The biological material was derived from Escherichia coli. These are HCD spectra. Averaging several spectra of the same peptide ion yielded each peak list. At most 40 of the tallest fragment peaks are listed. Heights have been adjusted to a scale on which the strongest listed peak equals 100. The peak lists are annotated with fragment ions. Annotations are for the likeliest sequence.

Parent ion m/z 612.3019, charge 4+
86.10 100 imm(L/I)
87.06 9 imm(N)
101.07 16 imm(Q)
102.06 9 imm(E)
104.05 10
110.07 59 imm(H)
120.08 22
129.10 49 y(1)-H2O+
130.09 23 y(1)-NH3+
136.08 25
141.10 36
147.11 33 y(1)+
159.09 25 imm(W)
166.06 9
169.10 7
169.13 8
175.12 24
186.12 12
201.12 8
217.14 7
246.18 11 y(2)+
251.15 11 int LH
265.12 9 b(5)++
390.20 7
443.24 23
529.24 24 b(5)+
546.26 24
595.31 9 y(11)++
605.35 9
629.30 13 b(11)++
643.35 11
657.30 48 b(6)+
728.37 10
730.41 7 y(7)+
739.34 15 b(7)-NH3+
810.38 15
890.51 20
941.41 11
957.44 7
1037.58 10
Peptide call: REEGGQVSN(+0.98)WLHNHANVGDVVK
Match confidence: possible
Alternative assignments: REEGGQVSNWLHN(+0.98)HANVGDVVK (unlikely)
Too few site-determining ions to place the modification firmly.